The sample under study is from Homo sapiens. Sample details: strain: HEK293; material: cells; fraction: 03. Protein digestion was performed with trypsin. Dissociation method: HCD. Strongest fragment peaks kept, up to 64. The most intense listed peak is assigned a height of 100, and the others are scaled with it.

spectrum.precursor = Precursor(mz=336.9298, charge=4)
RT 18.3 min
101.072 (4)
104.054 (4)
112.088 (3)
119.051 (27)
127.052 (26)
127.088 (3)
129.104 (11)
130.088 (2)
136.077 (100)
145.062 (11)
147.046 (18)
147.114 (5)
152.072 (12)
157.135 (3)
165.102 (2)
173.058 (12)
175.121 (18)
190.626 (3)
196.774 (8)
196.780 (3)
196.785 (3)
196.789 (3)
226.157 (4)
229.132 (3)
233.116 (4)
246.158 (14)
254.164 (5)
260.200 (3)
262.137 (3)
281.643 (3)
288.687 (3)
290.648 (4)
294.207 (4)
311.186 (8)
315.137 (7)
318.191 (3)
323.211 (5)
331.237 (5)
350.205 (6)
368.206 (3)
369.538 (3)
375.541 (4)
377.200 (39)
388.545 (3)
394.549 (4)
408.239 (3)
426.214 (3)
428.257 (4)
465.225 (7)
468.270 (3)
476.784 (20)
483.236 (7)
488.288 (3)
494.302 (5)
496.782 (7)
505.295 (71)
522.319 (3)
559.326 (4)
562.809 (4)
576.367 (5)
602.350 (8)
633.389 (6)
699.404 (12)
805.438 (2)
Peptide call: YGDGPRPPKMAR - very high, 99%
Precursor mass error: +9.8 ppm | Cleavages seen: 10 of 11 | Taxon: Homo sapiens | Measured neutral mass: 1343.690 Da | Stretches of unproven order: D3-G4
Matched peaks: 104.05 (Imm-M); 112.09 (Imm-R-NH3); 136.08 (Imm-Y); 145.06 (internal GD-CO); 173.06 (internal GD); 175.12 (y1); 226.16 (internal PK); 229.13 (y2-NH3); 246.16 (y2); 254.16 (internal PR); 311.19 (internal GPR); 315.14 (b6-NH3²⁺); 318.19 (y8³⁺); 323.21 (internal PPK); 350.21 (y6²⁺); 375.54 (y10³⁺); 377.20 (y3); 394.55 (y11³⁺); 408.24 (internal GPRP); 426.21 (internal DGPR); 428.26 (y7²⁺); 468.27 (y8-NH3²⁺); 476.78 (y8²⁺); 496.78 (y9-NH3²⁺); 505.30 (y4); 562.81 (y10²⁺); 576.37 (internal PRPPK); 602.35 (y5); 699.40 (y6)